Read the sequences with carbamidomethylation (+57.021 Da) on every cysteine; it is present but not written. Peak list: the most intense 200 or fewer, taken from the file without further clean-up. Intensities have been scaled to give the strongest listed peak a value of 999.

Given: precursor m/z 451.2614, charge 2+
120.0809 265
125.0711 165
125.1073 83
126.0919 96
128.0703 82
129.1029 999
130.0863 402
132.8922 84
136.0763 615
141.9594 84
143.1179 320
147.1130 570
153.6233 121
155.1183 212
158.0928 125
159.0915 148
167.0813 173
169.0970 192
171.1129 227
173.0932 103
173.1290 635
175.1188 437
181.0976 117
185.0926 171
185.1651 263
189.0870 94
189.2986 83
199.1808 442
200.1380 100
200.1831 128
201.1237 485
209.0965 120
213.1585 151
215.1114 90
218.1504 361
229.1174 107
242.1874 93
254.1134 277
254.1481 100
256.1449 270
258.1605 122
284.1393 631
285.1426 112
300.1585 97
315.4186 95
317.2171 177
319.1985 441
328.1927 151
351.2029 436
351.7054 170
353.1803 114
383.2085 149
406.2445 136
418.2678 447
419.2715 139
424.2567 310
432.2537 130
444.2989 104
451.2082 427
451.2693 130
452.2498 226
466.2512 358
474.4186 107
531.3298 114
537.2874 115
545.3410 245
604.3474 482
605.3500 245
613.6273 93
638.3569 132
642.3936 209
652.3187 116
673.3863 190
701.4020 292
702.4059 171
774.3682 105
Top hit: LSPWVTAK
Reliability: 99%
Intensity explained: 41%
Backbone bonds with an ion: 6 of 7
Residues the ladder does not order: L1-S2
Fragment annotation:
mz,ion
129.1029,y1-H2O
173.1290,a2
147.1130,y1
201.1237,b2
604.3474,y5
418.2678,y4
319.1985,y3
351.2029,y6²⁺
130.0863,y1-NH3
218.1504,y2
466.2512,b4-H2O
701.4020,y6
605.3500,y5 isotope
702.4059,y6 isotope
351.7054,y6²⁺ isotope
383.2085,int(PWV)
159.0915,immonium W
419.2715,y4 isotope
200.1380,y2-H2O

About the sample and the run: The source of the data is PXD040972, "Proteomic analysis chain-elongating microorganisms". Recorded for this sample: organism: Clostridium kluyveri-dominated enrichment culture; material: cell pellet; medium: mineral medium. The proteins had been digested by trypsin. The spectra come from Q Exactive, and fragmentation was by HCD.